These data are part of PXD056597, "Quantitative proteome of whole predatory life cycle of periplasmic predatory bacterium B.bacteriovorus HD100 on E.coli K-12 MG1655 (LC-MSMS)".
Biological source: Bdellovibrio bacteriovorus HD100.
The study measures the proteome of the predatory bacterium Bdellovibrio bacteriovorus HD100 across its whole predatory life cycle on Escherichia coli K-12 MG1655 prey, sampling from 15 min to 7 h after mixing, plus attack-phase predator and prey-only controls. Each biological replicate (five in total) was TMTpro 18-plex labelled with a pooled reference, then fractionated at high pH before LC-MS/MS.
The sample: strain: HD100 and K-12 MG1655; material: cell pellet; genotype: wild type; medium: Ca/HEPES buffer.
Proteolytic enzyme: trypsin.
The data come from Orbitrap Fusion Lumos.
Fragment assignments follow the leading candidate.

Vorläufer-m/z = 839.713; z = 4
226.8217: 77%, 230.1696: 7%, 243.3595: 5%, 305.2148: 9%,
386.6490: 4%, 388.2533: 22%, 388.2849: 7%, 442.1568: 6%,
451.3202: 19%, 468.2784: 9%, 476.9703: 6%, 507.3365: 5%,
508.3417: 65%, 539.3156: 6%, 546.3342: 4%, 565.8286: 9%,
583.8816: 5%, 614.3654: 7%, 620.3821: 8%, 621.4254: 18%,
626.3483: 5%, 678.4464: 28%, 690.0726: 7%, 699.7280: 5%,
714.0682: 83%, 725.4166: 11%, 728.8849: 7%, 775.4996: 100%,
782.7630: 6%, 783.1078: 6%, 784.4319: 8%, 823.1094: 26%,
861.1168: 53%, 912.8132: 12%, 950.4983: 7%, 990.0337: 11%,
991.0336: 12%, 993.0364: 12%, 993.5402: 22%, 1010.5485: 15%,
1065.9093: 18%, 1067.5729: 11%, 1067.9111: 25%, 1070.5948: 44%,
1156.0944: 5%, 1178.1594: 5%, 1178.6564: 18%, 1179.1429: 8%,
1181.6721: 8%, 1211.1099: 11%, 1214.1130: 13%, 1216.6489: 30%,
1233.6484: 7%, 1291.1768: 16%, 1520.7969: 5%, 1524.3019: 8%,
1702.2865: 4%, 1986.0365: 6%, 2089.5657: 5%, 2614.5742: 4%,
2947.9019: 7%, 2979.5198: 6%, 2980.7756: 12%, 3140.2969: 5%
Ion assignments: {"775.4996": "y5+", "714.0682": "b14+++", "508.3417": "y2+", "861.1168": "b18+++", "1070.5948": "b14++", "1216.6489": "y9+", "678.4464": "y4+", "388.2533": "y5++", "451.3202": "y1+", "621.4254": "y3+", "1291.1768": "b18++", "1010.5485": "b7+", "725.4166": "b4+", "468.2784": "b1+", "305.2148": "tag ion", "784.4319": "b16+++", "1233.6484": "b17++", "782.7630": "y16+++", "539.3156": "b2+", "442.1568": "int DPND", "626.3483": "b3+"}
Suggested sequence: [TMTpro]-YASVLGDDRK[TMTpro]PLTDPNDDPGLGK[TMTpro] (confident, 99%)
PTMs: a TMTpro tag on the N-terminus, a TMTpro tag on K10 and a TMTpro tag on K23 | Chemical formula: C129[13C]21H242N32[15N]6O47 | Monoisotopic mass: 3354.8241 Da | Share of listed intensity explained: 55% | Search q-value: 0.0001 | Source protein: Pseudouridine synthase (rluD, Q6MGX8) | Protein positions: 188-210 | Neutral mass: 3354.823 Da | Residues the ladder does not order: L5-D7, D8-D14, P15-N16